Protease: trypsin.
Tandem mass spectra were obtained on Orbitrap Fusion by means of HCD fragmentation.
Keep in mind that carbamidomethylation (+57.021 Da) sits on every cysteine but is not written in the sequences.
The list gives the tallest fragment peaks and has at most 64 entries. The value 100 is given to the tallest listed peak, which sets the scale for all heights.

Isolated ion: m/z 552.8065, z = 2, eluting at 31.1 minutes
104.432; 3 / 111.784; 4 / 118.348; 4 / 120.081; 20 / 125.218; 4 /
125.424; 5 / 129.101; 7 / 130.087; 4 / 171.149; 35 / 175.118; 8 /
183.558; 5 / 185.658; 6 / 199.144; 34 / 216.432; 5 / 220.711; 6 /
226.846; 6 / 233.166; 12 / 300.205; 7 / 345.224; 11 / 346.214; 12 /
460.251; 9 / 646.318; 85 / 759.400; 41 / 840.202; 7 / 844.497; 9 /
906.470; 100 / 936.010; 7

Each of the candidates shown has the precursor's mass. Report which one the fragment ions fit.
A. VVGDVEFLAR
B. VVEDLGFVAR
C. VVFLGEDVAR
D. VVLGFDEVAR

(C)

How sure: confident, 99%
Ions assigned:
* 906.470 = y8
* 646.318 = y6
* 759.400 = y7
* 171.149 = a2
* 199.144 = b2
* 120.081 = imm F
* 346.214 = b3
* 345.224 = y3
* 460.251 = y4
* 175.118 = y1